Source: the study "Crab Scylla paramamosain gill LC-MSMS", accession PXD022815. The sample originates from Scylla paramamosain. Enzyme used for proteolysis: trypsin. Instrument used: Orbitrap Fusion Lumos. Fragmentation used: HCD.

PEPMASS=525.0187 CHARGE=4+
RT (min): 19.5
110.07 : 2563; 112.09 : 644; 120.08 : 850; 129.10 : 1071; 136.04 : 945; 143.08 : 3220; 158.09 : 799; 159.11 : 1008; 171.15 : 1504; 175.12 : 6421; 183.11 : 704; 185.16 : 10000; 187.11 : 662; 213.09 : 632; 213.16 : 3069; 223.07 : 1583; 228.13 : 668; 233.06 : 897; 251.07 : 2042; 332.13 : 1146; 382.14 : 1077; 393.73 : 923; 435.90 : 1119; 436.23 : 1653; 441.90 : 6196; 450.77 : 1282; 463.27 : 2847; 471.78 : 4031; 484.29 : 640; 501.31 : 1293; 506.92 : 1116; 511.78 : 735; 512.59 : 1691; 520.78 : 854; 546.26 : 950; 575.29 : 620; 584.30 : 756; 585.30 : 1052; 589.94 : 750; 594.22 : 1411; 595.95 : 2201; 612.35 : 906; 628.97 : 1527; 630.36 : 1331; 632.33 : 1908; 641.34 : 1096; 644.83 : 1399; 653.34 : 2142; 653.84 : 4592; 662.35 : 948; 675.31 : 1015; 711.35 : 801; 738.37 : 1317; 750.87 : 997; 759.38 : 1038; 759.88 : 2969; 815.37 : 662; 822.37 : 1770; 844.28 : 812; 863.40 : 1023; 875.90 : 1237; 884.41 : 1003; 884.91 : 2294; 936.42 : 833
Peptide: LVVSM(diox)PDHEDRRENLVR (prob. 0.85)
Modified residues: dioxidation on M5; From protein: Basement membrane-specific heparan sulfate proteoglycan core protein-like (O3P69_003489, A0AAW0UHW4)
Interpreted peaks: 175.12 -> y(1), 501.31 -> y(4), 630.36 -> y(5), 393.73 -> y(6)^2, 471.78 -> y(7)^2, 662.35 -> y(10)^2, 441.90 -> y(10)^3, 512.59 -> y(12)^3, 595.95 -> y(14)^3, 628.97 -> y(15)^3, 213.16 -> b(2), 158.09 -> y(1)-NH3, 484.29 -> y(4)-NH3, 612.35 -> y(5)-H2O, 463.27 -> y(7)-NH3^2, 520.78 -> y(8)-NH3^2, 585.30 -> y(9)-NH3^2, 653.34 -> y(10)-H2O^2, 653.84 -> y(10)-NH3^2, 711.35 -> y(11)-NH3^2, 759.38 -> y(12)-H2O^2, 759.88 -> y(12)-NH3^2, 884.41 -> y(14)-H2O^2, 884.91 -> y(14)-NH3^2, 641.34 -> b(6)-H2O, 185.16 -> a(2), 159.11 -> VS-CO internal, 187.11 -> VS internal, 213.09 -> PD internal, 223.07 -> SM(diox)-CO internal, 228.13 -> NL internal, 233.06 -> SM(diox)-H2O internal, 251.07 -> SM(diox) internal, 382.14 -> DHE internal, 594.22 -> PDHED internal, 110.07 -> Imm-H, 112.09 -> Imm-R-NH3